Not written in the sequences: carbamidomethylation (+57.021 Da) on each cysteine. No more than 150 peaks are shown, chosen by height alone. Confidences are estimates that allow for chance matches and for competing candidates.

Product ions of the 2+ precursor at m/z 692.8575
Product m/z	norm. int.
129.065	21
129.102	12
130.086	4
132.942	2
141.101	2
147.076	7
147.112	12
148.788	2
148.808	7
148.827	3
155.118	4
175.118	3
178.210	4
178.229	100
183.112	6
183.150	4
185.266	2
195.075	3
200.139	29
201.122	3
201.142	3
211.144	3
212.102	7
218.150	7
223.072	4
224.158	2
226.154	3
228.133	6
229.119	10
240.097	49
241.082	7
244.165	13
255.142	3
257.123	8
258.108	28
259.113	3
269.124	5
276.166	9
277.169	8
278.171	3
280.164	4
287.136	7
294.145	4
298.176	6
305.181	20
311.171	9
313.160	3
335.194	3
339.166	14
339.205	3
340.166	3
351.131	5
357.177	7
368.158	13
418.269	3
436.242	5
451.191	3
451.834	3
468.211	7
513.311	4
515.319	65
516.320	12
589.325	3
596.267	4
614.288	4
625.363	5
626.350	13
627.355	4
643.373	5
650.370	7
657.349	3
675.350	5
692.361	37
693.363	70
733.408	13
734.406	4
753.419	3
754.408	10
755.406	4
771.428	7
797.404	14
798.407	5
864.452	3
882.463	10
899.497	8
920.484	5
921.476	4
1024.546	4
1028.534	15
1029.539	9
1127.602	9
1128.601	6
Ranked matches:
1. EQVEQQQPLSAK, probability 0.99
Molecular formula: C58H97N17O22
Monoisotopic mass: 1383.6994 Da
Matched intensity: 49%
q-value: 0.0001
Neutral mass: 1383.700 Da
Order not shown by the fragments: E1-Q2
Fragment annotation:
129.102  y1-H2O
130.086  y1-NH3
147.112  y1
183.150  int PL-CO
200.139  y2-H2O
201.122  y2-NH3
201.142  y2-H2O+i
211.144  int PL
218.150  y2
228.133  int QV
229.119  int VE
240.097  b2-H2O
241.082  b2-NH3
257.123  int QQ
258.108  b2
259.113  b2+i
280.164  int PLS-H2O
298.176  int PLS
305.181  y3
339.166  b3-H2O
340.166  b3-H2O+i
357.177  b3
418.269  y4
468.211  b4-H2O
515.319  y5
516.320  y5+i
596.267  b5-H2O
625.363  y6-H2O
626.350  y6-NH3
627.355  y6-NH3+i
643.373  y6
753.419  y7-H2O
754.408  y7-NH3
755.406  y7-NH3+i
771.428  y7
882.463  y8-NH3
899.497  y8
1028.534  y9
1029.539  y9+i
1127.602  y10
1128.601  y10+i

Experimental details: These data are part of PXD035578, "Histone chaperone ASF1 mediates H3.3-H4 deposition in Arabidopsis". The origin of the sample is Arabidopsis thaliana. Sample conditions: strain: Col-0; method: IP-MS, 140 min gradient, Orbitrap. enzyme=trypsin. The experiment used HCD for fragmentation.